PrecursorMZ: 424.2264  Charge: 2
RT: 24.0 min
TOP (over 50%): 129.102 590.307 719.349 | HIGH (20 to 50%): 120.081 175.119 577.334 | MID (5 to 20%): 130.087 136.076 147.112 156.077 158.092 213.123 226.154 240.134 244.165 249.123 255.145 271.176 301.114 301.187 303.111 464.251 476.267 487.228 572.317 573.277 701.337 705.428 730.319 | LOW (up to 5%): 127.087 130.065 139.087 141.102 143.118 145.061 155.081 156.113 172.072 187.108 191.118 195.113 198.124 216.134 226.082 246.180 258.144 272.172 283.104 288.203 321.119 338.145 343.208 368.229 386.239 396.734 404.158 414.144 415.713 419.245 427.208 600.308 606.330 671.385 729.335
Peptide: KENGMIR
ID confidence: 99%
Other candidates: none
Modifications: none | Chemical formula: C34H62N12O11S | Calculated mass: 846.4382 Da | Bonds covered: 6 of 6 | Residues the ladder does not order: none
Peak annotations: y1 at 175.12, y2 at 288.20, y3 at 419.25, y4 at 476.27, y5 at 590.31, y6 at 719.35, b2 at 258.14, y1-NH3 at 158.09, y2-NH3 at 271.18, y5-NH3 at 573.28, y6-H2O at 701.34, b2-H2O at 240.13, precursor-NH3++ at 415.71, internal-ENG-H2O at 283.10, internal-ENG at 301.11, internal-NGM at 303.11

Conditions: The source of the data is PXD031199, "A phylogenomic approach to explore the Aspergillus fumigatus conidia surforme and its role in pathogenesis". Enzyme: trypsin. These spectra were measured on Q Exactive HF.